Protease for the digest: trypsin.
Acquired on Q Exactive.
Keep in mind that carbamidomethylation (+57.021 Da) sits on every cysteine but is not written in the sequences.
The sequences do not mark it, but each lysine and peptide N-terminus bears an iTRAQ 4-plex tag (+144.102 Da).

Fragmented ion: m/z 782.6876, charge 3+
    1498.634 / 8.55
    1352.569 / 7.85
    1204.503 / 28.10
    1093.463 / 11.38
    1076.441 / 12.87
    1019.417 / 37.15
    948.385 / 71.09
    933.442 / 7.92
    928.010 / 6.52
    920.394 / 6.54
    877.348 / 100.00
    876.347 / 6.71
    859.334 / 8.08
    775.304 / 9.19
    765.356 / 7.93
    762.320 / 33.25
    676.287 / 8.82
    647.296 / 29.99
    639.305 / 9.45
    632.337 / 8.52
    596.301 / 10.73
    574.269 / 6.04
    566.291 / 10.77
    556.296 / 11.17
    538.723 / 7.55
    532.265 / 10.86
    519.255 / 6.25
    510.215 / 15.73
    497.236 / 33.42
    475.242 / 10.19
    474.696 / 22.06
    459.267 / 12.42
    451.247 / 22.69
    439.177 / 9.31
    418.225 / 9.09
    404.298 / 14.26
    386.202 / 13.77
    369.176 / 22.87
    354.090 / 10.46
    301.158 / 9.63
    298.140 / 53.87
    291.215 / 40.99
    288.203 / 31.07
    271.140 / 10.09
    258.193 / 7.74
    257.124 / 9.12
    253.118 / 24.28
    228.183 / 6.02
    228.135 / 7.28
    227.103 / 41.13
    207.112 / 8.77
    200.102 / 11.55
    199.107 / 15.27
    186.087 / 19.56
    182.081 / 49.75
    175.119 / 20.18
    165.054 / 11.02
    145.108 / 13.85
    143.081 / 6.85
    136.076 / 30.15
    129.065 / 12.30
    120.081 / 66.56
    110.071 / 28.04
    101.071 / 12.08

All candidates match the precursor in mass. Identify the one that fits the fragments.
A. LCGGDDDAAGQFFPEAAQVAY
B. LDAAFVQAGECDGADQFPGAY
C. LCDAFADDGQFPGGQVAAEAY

A (LCGGDDDAAGQFFPEAAQVAY). Matches among the b and y ions: 14 for A, 3 for B and 4 for C.

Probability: 0.99
Assignments:
* 101.071 = immonium Q
* 120.081 = immonium F
* 129.065 = int(AG)
* 136.076 = immonium Y
* 143.081 = int(AA)
* 145.108 = cleaved tag
* 182.081 = y(1)+
* 186.087 = int(GQ)
* 199.107 = int(PE-CO)
* 200.102 = int(AQ)
* 227.103 = int(PE)
* 228.135 = int(QV)
* 253.118 = y(2)+
* 257.124 = int(AGQ)
* 258.193 = b(1)+
* 271.140 = int(AAQ)
* 298.140 = int(PEA)
* 369.176 = int(PEAA)
* 418.225 = b(2)+
* 475.242 = b(3)+
* 497.236 = int(PEAAQ)
* 532.265 = b(4)+
* 596.301 = int(PEAAQV)
* 647.296 = b(5)+
* 762.320 = b(6)+
* 859.334 = b(7)-H2O+
* 877.348 = b(7)+
* 920.394 = a(8)+
* 948.385 = b(8)+
* 1019.417 = b(9)+
* 1076.441 = b(10)+
* 1204.503 = b(11)+
* 1498.634 = b(13)+